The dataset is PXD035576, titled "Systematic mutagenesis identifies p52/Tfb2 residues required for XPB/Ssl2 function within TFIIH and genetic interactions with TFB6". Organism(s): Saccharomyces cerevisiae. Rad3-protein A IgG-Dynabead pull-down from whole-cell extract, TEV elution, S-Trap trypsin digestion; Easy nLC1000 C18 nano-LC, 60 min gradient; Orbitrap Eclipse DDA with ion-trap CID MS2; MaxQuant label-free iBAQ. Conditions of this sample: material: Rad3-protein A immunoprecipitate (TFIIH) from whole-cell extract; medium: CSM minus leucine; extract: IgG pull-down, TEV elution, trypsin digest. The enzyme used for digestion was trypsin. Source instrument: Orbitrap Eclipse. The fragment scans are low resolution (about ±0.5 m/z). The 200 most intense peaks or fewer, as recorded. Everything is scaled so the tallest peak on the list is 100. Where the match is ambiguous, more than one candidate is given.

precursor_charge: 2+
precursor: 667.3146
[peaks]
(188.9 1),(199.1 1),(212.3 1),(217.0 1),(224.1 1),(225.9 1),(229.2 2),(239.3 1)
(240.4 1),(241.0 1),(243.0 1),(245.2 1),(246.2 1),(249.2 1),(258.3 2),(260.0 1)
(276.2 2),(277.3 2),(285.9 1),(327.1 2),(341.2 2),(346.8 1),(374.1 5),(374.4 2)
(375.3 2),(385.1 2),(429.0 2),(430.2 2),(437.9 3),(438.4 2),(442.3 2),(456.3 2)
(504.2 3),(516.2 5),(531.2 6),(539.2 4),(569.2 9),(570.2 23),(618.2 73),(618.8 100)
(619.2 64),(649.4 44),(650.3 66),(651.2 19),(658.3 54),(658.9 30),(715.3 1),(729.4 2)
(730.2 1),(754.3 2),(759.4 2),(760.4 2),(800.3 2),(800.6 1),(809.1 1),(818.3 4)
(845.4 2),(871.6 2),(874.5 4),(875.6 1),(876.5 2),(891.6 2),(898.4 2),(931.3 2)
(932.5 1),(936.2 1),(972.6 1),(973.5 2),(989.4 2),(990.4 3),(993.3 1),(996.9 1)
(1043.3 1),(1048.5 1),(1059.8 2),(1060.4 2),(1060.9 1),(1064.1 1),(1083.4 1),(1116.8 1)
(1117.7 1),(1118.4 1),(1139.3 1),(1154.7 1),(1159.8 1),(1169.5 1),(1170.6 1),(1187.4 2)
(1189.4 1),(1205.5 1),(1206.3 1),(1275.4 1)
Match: ESGADDKDLQQK, probability 0.99
PTMs: none; Monoisotopic mass: 1332.6157 Da; Bonds covered: 4 of 11; Protein match: rRNA-processing protein EFG1 (EFG1, Q3E705); Measured neutral mass: 1332.615 Da; Order not shown by the fragments: E1-D5, K7-D8, L9-Q11
Assignments: y_7++ = 437.9, b_5-H2O+ = 442.3, y_4+ = 516.2, p-H2O++ = 658.3, y_6+ = 759.4, b_8+ = 818.3, y_7+ = 874.5, y_7+ iso1 = 875.6, b_11+ = 1187.4